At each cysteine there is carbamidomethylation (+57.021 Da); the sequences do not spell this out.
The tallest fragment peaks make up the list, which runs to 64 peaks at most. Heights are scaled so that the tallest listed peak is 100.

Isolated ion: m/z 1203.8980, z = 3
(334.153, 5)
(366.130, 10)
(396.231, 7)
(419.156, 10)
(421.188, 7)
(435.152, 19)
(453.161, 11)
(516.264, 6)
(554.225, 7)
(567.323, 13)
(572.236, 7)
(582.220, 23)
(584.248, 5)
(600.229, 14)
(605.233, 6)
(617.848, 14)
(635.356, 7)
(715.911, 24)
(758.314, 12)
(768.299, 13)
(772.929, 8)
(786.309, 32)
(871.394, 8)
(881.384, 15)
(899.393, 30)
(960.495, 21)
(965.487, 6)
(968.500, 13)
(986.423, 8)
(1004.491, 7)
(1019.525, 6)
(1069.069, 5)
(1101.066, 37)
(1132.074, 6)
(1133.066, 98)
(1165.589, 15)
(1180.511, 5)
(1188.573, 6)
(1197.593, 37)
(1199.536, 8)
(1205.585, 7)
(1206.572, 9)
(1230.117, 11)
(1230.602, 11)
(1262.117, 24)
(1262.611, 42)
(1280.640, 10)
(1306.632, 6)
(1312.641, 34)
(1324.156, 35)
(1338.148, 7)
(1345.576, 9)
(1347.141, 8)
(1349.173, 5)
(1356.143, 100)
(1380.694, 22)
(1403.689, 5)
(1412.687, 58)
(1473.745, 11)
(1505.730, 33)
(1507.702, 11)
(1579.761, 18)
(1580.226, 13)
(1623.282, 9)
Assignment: SDYSFWLSTEEPM[+15.9949]TPM[+15.9949]MNPVTGTAIRPYISR (0.40); SDYSFWLSTEEPM[+15.9949]TPMM[+15.9949]NPVTGTAIRPYISR (0.40); SDYSFWLSTEEPMTPM[+15.9949]M[+15.9949]NPVTGTAIRPYISR (0.15)
Positional isomers that this scan does not fully resolve.
From protein: Emb-9 (WBGene00092082, A0A2A6BQ56); Species: Pristionchus pacificus; Neutral mass: 3608.672 Da
Fragment annotation, taking the likeliest candidate: {"635.36": "y(5)", "396.23": "y(6)^2", "567.32": "y(10)^2", "617.85": "y(11)^2", "715.91": "y(13)^2", "772.93": "y(14)^2", "960.50": "y(17)^2", "1133.07": "y(20)^2", "1197.59": "y(21)^2", "1262.12": "y(22)^2", "1312.64": "y(23)^2", "1356.14": "y(24)^2", "1412.69": "y(25)^2", "1505.73": "y(26)^2", "366.13": "b(3)", "453.16": "b(4)", "600.23": "b(5)", "786.31": "b(6)", "899.39": "b(7)", "986.42": "b(8)", "1345.58": "b(11)", "1101.07": "y(20)-CH4SO^2", "1165.59": "y(21)-CH4SO^2", "1188.57": "y(21)-H2O^2", "1347.14": "y(24)-H2O^2", "1380.69": "y(25)-CH4SO^2", "1403.69": "y(25)-H2O^2", "435.15": "b(4)-H2O", "582.22": "b(5)-H2O", "768.30": "b(6)-H2O", "881.38": "b(7)-H2O", "572.24": "a(5)", "758.31": "a(6)", "871.39": "a(7)", "334.15": "internal FW", "421.19": "internal SFW", "584.25": "internal YSFW", "1262.61": "y(22)^2 iso1"}

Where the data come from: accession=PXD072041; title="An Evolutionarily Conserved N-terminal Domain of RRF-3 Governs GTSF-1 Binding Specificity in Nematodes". Organisms in this study: Caenorhabditis briggsae and Pristionchus pacificus. The study tests whether the nematode GTSF-1 binds the RNA-dependent RNA polymerase RRF-3, rather than PIWI, across nematode species, and maps the binding domain. Immunoprecipitation with mass spectrometry of GTSF-1 from gravid adult lysates of C. briggsae and P. pacificus was compared with rabbit IgG control pull-downs or gtsf-1 deletion animals, with 4 biological replicates. Sample details: material: whole animals (gravid adults); genotype: wild type; treatment: IgG control (rabbit IgG); time: adult; extract: immunoprecipitation. Proteins were subjected to digestion with trypsin. Fragmentation was carried out by HCD, with Q Exactive Plus as the instrument.